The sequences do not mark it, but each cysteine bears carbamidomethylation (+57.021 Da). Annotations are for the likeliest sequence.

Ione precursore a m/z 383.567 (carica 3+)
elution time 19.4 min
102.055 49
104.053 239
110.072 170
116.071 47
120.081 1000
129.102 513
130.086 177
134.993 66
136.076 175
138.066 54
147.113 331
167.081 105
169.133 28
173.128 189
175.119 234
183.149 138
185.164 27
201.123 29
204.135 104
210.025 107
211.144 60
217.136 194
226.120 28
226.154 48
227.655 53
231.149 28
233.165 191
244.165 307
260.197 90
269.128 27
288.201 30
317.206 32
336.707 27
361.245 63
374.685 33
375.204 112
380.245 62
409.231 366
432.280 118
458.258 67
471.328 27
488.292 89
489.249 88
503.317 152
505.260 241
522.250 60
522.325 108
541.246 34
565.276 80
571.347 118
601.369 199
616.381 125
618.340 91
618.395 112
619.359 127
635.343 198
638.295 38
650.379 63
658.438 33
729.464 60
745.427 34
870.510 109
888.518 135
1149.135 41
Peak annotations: 104.053 imm M | 120.081 imm F | 129.102 y1-H2O+ | 130.086 y1-NH3+ | 147.113 y1+ | 226.154 y2-H2O+ | 231.149 b4++ | 244.165 y2+ | 375.204 y3+ | 488.292 y4+ | 601.369 y5+ | 745.427 y7+ | 888.518 b8-NH3+
Proposed sequence: KFKGSLIMPK
Probability correct: 0.99
Runners-up: n/a
Theoretical neutral mass: 1147.6787 Da
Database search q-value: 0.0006
Protein match: Ribosomal protein L32, putative (ACA1_334790, L8GXK0)
Position in protein: 46-55
Residues whose order the peaks leave open: K1-K3

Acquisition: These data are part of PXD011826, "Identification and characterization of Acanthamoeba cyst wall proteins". The sample analysed here came from Acanthamoeba castellanii str. Neff. Proteomic identification of cyst wall proteins of Acanthamoeba castellanii from purified mature cyst walls. Biological replicates were digested in solution or in gel with trypsin or chymotrypsin and analysed by LC-MS/MS to identify lectin families. The sample: strain: Neff; material: purified mature cyst walls. Protein digestion was performed with trypsin.